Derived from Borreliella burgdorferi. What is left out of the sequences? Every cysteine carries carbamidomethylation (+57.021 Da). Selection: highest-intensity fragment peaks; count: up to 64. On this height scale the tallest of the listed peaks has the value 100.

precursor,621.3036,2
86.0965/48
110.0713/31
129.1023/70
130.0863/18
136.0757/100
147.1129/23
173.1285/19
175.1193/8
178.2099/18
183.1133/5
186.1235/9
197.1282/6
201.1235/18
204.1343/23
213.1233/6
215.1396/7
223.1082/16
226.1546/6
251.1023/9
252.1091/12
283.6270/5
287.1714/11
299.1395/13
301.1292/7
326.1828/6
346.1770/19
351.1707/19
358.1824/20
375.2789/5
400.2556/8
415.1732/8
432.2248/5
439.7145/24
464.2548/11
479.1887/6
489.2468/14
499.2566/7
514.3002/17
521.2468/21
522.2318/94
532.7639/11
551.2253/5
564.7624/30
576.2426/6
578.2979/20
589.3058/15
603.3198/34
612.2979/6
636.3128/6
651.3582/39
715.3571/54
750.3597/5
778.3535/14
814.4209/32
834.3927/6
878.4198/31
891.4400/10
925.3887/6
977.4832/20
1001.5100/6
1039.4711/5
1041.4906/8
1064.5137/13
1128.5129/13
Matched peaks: {"y1 +K": 147.1129, "y2 +G": 204.1343, "y3 +M[Oxidation]": 351.1707, "y4 +L": 464.2548, "y5 +N": 578.2979, "y6 +H": 715.3571, "y6 2+": 358.1824, "y7 +Y": 878.4198, "y7 2+": 439.7145, "y8 +Y": 1041.4906, "y8 2+": 521.2468, "y9 +S": 1128.5129, "y9 2+": 564.7624, "b2 +LS": 201.1235, "b6": 778.3535, "b7 +L": 891.4400, "y1-H2O": 129.1023, "y1-NH3": 130.0863, "y2-H2O": 186.1235, "y3-CH4SO": 287.1714, "y4-CH4SO": 400.2556, "y5-CH4SO": 514.3002, "y6-CH4SO": 651.3582, "y6-CH4SO 2+": 326.1828, "y7-CH4SO": 814.4209, "y8-CH4SO": 977.4832, "y8-CH4SO 2+": 489.2468, "y9-CH4SO": 1064.5137, "y9-CH4SO 2+": 532.7639, "b2-H2O": 183.1133, "b3-H2O": 346.1770, "a2": 173.1285, "a6": 750.3597, "parent-CH4SO 2+": 589.3058, "parent-H2O 2+": 612.2979, "internal SY-CO": 223.1082, "internal SY": 251.1023, "internal HN": 252.1091, "internal YH": 301.1292, "internal YHN": 415.1732, "internal SYYH": 551.2253, "L/I immonium": 86.0965, "H immonium": 110.0713, "Y immonium": 136.0757}
Candidates, best first:
1. LSYYHNLM[Oxidation]GK (99%)
Modified residues: oxidation on M8; Chemical formula: C56H84N14O16S; Precursor mass error: +1.3 ppm